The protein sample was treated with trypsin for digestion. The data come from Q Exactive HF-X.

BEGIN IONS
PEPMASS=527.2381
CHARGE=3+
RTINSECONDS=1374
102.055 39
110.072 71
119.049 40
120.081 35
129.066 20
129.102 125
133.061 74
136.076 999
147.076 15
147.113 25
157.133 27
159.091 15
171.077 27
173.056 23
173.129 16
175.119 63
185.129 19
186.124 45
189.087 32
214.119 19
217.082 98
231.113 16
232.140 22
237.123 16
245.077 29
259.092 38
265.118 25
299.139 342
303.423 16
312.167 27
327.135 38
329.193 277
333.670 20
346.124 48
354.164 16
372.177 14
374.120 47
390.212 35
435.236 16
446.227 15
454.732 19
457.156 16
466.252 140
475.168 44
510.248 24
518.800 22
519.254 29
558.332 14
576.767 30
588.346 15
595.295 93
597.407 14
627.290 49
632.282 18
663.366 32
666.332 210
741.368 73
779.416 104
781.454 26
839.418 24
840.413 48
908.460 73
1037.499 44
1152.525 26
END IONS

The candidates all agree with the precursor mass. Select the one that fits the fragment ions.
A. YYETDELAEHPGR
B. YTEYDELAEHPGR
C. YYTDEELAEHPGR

Answer: C, YYTDEELAEHPGR.

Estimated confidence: 0.99
Ion assignments:
102.055: immonium E
110.072: immonium H
136.076: immonium Y
157.133: int(LA-CO)
175.119: y1
185.129: int(LA)
189.087: int(TD-CO)
217.082: int(TD)
232.140: y2
237.123: int(YT-CO)
245.077: int(DE)
259.092: int(EE)
265.118: int(YT)
299.139: a2
312.167: y3-NH3
327.135: b2
329.193: y3
333.670: y6²⁺
346.124: int(TDE)
354.164: int(EEL-H2O)
372.177: int(EEL)
374.120: int(DEE)
390.212: y7²⁺
454.732: y8²⁺
466.252: y4
475.168: int(TDEE)
510.248: y9-H2O²⁺
519.254: y9²⁺
576.767: y10²⁺
595.295: y5
627.290: y11²⁺
666.332: y6
779.416: y7
908.460: y8
1037.499: y9
1152.525: y10